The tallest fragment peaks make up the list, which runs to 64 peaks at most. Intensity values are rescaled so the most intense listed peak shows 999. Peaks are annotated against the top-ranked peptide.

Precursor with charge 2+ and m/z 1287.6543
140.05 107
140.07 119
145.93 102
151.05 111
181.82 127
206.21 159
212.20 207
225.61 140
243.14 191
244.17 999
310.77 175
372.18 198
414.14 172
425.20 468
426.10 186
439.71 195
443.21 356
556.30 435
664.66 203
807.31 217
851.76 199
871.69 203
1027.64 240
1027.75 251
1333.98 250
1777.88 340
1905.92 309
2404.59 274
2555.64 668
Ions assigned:
ion	m/z
b_2	243.14
y_2	244.17
b_3	372.18
b_4-H2O	425.20
b_4	443.21
b_5	556.30
y_15	1777.88
y_16	1905.92
Proposed sequence: ELEALIQNLENVVEDYMLVDPK, 90%
Modifications: none | Chemical formula: C114H184N26O39S | Calculated monoisotopic mass: 2573.2935 Da | Explained intensity: 43% | Cleavages seen: 7 of 21 | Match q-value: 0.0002 | From protein: Vigilin (Hdlbp, Q8VDJ3) | Taxon: Mus musculus | Order taken from the database: E1-L2, N8-D20, P21-K22

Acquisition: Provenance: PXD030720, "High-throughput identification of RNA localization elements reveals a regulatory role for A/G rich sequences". The sample is from Mus musculus. Desthiobiotinylated in vitro transcribed RNA probes on streptavidin beads incubated with differentiated CAD or N2a cell lysate; eluates TCA-precipitated, microwave-assisted trypsin digestion; nanoAcquity UPLC with Q Exactive, HCD; MaxQuant label-free. Recorded for this sample: material: RNA pull-down eluate from differentiated neuronal cell lysate; extract: desthiobiotinylated RNA affinity purification. Proteins were digested with trypsin. The mass spectrometer used for acquisition was Q Exactive HF. Fragment peaks have been charge-reduced to 1+ wherever their charge could be determined.